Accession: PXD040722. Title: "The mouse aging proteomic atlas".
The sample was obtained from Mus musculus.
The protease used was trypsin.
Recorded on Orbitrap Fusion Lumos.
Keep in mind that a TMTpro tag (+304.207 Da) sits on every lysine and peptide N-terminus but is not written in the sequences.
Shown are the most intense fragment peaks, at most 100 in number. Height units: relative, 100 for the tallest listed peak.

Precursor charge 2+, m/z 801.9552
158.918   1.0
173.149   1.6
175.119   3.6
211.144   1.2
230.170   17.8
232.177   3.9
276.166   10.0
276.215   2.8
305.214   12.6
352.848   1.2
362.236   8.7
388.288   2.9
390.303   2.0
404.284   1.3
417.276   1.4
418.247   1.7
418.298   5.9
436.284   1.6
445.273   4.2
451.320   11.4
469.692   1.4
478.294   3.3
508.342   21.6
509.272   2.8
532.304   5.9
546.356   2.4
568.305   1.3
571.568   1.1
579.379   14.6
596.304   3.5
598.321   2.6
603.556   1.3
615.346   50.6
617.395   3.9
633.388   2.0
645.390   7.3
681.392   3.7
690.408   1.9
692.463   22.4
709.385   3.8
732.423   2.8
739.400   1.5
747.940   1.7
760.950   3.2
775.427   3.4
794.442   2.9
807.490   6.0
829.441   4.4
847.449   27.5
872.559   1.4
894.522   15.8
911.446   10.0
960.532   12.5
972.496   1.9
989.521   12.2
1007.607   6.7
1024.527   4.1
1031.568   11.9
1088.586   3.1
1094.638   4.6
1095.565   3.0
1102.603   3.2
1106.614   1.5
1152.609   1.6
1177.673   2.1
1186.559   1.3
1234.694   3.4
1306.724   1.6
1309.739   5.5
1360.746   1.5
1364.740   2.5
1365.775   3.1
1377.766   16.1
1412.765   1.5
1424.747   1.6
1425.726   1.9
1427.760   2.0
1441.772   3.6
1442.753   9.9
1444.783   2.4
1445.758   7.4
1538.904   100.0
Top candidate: GM(+15.99)SISDLAGK
Match confidence: 0.99
Chemical formula: C56[13C]14H121N13[15N]4O22S
Calculated mass: 1601.8944 Da
Intensity explained: 41%
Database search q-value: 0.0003
Taxon: Mus musculus
Neutral mass: 1601.896 Da
Stretches of unproven order: none
Peaks accounted for:
* 847.449 = b6-CH4SO
* 692.463 = y4
* 508.342 = y2
* 894.522 = y6
* 579.379 = y3
* 305.214 = cleaved tag
* 960.532 = b7-CH4SO
* 1031.568 = b8-CH4SO
* 451.320 = y1
* 911.446 = b6
* 362.236 = b1
* 645.390 = b4-CH4SO
* 1007.607 = y7
* 807.490 = y5
* 532.304 = b3-CH4SO
* 1094.638 = y8
* 445.273 = b2-CH4SO
* 1024.527 = b7
* 709.385 = b4
* 681.392 = a4
* 596.304 = b3
* 1088.586 = b9-CH4SO
* 1095.565 = b8
* 509.272 = b2
* 732.423 = b5-CH4SO
* 1177.673 = y9-CH4SO
* 568.305 = a3